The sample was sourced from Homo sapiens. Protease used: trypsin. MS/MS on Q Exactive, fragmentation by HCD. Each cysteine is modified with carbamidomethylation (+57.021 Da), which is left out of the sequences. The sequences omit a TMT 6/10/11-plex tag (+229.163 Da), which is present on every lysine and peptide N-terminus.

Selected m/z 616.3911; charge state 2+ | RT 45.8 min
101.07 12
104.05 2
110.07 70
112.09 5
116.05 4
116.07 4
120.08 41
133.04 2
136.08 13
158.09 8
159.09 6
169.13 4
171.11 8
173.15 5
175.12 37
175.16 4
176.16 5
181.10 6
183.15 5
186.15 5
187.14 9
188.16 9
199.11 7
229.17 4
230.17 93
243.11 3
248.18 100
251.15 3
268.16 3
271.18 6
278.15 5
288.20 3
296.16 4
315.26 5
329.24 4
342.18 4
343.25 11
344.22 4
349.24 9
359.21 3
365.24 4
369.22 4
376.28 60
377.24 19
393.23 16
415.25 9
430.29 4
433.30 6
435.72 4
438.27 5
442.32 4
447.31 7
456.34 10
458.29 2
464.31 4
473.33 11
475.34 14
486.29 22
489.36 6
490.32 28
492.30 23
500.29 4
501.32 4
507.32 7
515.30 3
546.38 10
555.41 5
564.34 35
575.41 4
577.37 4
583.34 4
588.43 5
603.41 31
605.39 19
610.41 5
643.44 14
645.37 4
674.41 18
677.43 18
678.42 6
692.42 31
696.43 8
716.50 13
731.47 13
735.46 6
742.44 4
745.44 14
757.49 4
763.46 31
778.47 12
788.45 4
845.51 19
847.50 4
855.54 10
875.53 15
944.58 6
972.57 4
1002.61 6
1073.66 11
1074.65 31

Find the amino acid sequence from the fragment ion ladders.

Precursor (2+) at m/z 616.3911: neutral mass 1230.768 Da.

y ions, from the C-terminus, starting at water plus a proton (19.018):
y1 175.12: +156.10 = R
y2 288.20: +113.08 = L/I
y4 501.32: +213.12 = a gap that may be G + R, or N + V (this step gives no order)
y? 855.54: +354.22 = residues not identified by this step
Final y -> MH+: 376.23 = F with the terminal +229.16

Here is the b series, read from the N-terminus and starting from a proton (1.007):
b1 377.24: +376.23 = F with the terminal +229.16
b2 490.32: +113.08 = L/I
b3 603.41: +113.09 = L/I
b4 731.47: +128.06 = Q
b5 845.51: +114.04 = N
b6 944.58: +99.07 = V
Subtracting water and the last b ion from MH+: 269.18 = a gap that may be L/I + R (this step gives no order)

FLIQNVLR is the matched peptide, and its calculated mass is 1230.765 Da. Note that the steps do not separate L from I.

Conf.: 99%
Peak annotations: 175.12 [y1] | 288.20 [y2] | 501.32 [y4] | 855.54 [y7] | 377.24 [b1] | 490.32 [b2] | 603.41 [b3] | 731.47 [b4] | 845.51 [b5] | 944.58 [b6] | 158.09 [y1-NH3] | 271.18 [y2-NH3] | 349.24 [a1] | 575.41 [a3] | 101.07 [immonium Q] | 112.09 [immonium R-NH3] | 120.08 [immonium F] | 230.17 [whole tag]